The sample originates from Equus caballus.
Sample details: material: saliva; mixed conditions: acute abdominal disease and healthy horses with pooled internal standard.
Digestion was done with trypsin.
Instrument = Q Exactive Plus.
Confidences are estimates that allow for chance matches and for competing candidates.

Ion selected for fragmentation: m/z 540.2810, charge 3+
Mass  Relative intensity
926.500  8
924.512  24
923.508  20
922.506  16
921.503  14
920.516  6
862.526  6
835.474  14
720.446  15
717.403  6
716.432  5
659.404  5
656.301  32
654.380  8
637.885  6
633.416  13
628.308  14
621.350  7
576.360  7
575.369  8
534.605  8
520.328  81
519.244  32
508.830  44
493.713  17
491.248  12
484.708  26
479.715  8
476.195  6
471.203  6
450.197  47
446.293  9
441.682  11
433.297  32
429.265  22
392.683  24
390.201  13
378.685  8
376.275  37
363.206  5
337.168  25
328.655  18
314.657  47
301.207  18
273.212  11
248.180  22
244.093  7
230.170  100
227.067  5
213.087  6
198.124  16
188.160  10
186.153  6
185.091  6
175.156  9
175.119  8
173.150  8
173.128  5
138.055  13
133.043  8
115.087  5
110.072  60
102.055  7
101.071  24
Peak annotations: 376.275 (y1), 433.297 (y2), 520.328 (y3), 633.416 (y4), 720.446 (y5), 835.474 (y6), 390.201 (b1), 519.244 (b2), 656.301 (b3), 328.655 (b3²⁺), 392.683 (b4²⁺), 450.197 (b5²⁺), 493.713 (b6²⁺), 441.682 (b5-NH3²⁺), 484.708 (b6-H2O²⁺), 491.248 (a2), 628.308 (a3), 534.605 (precursor-NH3³⁺), 244.093 (internal QD), 101.071 (immonium Q), 102.055 (immonium E), 110.072 (immonium H), 133.043 (immonium C(cam)), 230.170 (intact tag)
Best candidate: (+229.16)-C(+57.02)EHQDSISGK(+229.16) 99%
Modifications: a TMT 6/10/11-plex tag on the N-terminus, carbamidomethylation on C1 and a TMT 6/10/11-plex tag on K10; Error: +1.6 ppm; Explained intensity: 58%; Bonds covered: 9 of 9; Termini: one end was not made by the enzyme; Stretches of unproven order: none